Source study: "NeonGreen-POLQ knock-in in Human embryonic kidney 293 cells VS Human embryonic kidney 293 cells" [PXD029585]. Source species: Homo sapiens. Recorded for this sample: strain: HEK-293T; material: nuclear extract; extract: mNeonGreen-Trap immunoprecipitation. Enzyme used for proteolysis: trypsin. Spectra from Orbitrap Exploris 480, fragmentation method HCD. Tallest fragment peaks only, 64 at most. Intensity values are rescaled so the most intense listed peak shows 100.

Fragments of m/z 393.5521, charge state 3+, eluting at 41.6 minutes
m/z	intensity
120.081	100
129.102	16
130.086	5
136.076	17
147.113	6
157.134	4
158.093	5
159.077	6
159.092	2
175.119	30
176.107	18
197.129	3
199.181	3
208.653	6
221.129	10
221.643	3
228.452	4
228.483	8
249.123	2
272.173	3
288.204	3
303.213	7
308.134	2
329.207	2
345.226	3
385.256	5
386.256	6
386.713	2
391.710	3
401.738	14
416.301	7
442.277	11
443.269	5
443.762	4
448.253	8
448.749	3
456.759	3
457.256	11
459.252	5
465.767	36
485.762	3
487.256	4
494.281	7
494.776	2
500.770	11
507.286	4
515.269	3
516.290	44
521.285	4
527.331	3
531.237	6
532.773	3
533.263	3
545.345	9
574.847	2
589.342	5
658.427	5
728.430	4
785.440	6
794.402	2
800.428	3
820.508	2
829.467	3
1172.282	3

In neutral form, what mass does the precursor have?
Neutral mass = 3 × (m/z − 1.00728) = 1177.634 Da.

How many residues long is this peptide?
A total of 10 residues.

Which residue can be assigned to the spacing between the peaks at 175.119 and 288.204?
Delta = 113.085; match: leucine or isoleucine (L/I) (residue mass 113.084).

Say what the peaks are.
120.081	Imm-F
516.290	y9²⁺
465.767	y8²⁺
175.119	y1
401.738	y7²⁺
442.277	y4
457.256	y8-NH3²⁺
221.129	a2
785.440	y7-NH3
158.093	y1-NH3
589.342	y5
507.286	y9-H2O²⁺
345.226	y3
288.204	y2
221.643	y4²⁺
249.123	b2

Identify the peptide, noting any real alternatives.
FTQGRFPGLR
Assignment confidence: 99%

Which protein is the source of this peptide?
Ras-related protein Rab-39A (RAB39A, Q14964), residues 28 to 37.

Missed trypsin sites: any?
Missed after R5; count 1.